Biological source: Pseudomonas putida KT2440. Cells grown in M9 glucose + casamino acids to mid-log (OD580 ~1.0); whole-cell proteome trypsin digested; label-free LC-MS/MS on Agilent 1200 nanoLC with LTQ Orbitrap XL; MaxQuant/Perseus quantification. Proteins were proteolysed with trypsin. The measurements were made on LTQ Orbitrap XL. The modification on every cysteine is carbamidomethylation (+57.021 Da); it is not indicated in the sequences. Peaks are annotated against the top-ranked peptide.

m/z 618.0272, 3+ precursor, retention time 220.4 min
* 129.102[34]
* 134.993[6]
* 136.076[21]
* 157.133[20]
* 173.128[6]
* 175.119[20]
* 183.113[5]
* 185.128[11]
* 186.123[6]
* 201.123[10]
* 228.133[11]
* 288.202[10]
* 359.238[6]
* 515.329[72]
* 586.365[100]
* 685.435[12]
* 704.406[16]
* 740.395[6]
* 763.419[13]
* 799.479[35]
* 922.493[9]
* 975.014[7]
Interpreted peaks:
175.119: y1 +R
288.202: y2 +L
359.238: y3 +A
515.329: y5 +GV
586.365: y6 +A
685.435: y7 +V
799.479: y8 +N
740.395: b8
922.493: b10-H2O
157.133: internal-AL-CO
173.128: internal-LS-CO
183.113: internal-LS-H2O
185.128: internal-AL
201.123: internal-LS
228.133: internal-LN
Peptide matches:
* LGVNDGALLSLNVAGVALR (probable, 90%)
Elemental formula: C81H142N24O25
Error: +1.1 ppm
Explained intensity: 77%
Protein match: NADH-quinone oxidoreductase subunit G (nuoG, Q88FH2)
Location: 846-864